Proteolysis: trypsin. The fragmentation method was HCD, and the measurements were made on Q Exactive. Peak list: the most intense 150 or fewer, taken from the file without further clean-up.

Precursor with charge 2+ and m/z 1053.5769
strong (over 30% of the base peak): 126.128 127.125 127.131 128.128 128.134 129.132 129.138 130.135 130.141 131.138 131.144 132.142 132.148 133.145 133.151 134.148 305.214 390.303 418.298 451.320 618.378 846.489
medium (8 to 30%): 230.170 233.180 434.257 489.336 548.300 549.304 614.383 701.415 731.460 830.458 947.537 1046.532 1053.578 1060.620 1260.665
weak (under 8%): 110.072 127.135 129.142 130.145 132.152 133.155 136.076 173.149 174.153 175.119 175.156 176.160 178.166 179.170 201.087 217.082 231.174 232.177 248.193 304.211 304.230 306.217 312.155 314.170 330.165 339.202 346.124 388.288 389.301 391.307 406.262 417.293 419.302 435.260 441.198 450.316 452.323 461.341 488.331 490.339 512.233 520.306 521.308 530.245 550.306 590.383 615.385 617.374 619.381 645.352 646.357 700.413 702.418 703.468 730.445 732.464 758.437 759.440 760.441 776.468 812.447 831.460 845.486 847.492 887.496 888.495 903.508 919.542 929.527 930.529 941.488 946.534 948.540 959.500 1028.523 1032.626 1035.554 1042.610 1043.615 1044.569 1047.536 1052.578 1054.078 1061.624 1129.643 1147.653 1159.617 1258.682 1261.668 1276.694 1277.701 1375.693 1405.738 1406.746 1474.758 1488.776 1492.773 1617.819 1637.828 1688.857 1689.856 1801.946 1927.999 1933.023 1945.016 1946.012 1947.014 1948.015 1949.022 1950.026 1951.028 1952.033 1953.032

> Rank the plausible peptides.
[+304.2071]-IAELDTLSEESYK[+304.2071] [high]

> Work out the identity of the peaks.
- y_1, 451.320
- y_2, 614.383
- y_3, 701.415
- y_4, 830.458
- y_5, 959.500
- y_6, 1046.532
- y_7, 1159.617
- y_8, 1260.665
- y_9, 1375.693
- y_10, 1488.776
- y_11, 1617.819
- y_12, 1688.857
- b_1, 418.298
- b_2, 489.336
- b_3, 618.378
- b_4, 731.460
- b_5, 846.489
- b_6, 947.537
- b_7, 1060.620
- b_8, 1147.653
- b_9, 1276.694
- b_10, 1405.738
- b_11, 1492.773
- y_4-H2O, 812.447
- y_5-H2O, 941.488
- y_6-H2O, 1028.523
- b_6-H2O, 929.527
- b_7-H2O, 1042.610
- b_8-H2O, 1129.643
- b_9-H2O, 1258.682
- b_11-H2O, 1474.758
- b_12-H2O, 1637.828
- a_1, 390.303
- a_2, 461.341
- a_3, 590.383
- a_4, 703.468
- a_6, 919.542
- a_7, 1032.626
- precursor-H2O²⁺, 1044.569
- precursor²⁺, 1053.578
- int. AE, 201.087
- int. DT, 217.082
- int. LDT-H2O, 312.155
- int. AEL, 314.170
- int. LDT, 330.165
- int. SEE, 346.124
- imm(Y), 136.076
- intact tag, 305.214
- reporter, 126.128
- reporter, 127.125
- reporter, 127.131
- reporter, 127.135
- reporter, 128.128
- reporter, 128.134
- reporter, 129.132
- reporter, 129.138
- reporter, 129.142
- reporter, 130.135
- reporter, 130.141
- reporter, 130.145
- reporter, 131.138
- reporter, 131.144
- reporter, 132.142
- reporter, 132.148
- reporter, 132.152
- reporter, 133.145
- reporter, 133.151
- reporter, 133.155
- reporter, 134.148
- intact tag isotope, 306.217
- a_1 isotope, 391.307
- b_1 isotope, 419.302
- y_1 isotope, 452.323
- b_2 isotope, 490.339
- y_2 isotope, 615.385
- b_3 isotope, 619.381
- y_3 isotope, 702.418
- b_4 isotope, 732.464
- y_4 isotope, 831.460
- b_5 isotope, 847.492
- b_6-H2O isotope, 930.529
- b_6 isotope, 948.540
- b_7-H2O isotope, 1043.615
- y_6 isotope, 1047.536
- precursor²⁺ isotope, 1054.078
- b_7 isotope, 1061.624
- y_8 isotope, 1261.668
- b_9 isotope, 1277.701
- b_10 isotope, 1406.746
- y_12 isotope, 1689.856

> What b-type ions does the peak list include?
b1, b2, b3, b4, b5, b6, b7, b8, b9, b10 and b11.

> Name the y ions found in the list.
y1, y2, y3, y4, y5, y6, y7, y8, y9, y10, y11 and y12.